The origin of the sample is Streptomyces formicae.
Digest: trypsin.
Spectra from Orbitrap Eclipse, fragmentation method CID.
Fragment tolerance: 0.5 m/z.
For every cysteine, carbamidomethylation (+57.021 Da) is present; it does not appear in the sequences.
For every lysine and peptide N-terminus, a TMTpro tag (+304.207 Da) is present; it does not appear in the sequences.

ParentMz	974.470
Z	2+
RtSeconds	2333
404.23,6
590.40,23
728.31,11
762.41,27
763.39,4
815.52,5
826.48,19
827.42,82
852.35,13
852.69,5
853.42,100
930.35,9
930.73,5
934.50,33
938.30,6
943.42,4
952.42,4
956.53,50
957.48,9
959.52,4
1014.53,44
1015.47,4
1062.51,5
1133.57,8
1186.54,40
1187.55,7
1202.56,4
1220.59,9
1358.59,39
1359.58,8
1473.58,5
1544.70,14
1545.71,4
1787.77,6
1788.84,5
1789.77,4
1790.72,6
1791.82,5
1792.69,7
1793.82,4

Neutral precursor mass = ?
1946.925 Da; that is (m/z − 1.00728) times 2.

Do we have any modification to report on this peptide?
No.

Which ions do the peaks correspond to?
728.31 -> y6; 815.52 -> y7 +S; 957.48 -> y9 +AA; 1014.53 -> y10 +G; 1186.54 -> y12 +GD; 1358.59 -> y14 +GD; 1473.58 -> y15 +D; 1544.70 -> y16 +A; 404.23 -> b1 +V; 590.40 -> b3 +AD; 762.41 -> b5 +GD; 934.50 -> b7 +GD; 1062.51 -> b9 +GA; 1133.57 -> b10 +A; 1220.59 -> b11 +S; 1202.56 -> b11-H2O; 763.39 -> b5 M+1; 1015.47 -> y10 M+1; 1187.55 -> y12 M+1; 1359.58 -> y14 M+1; 1545.71 -> y16 M+1

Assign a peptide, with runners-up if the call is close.
VADGDGDGAASPQEAQR - near certain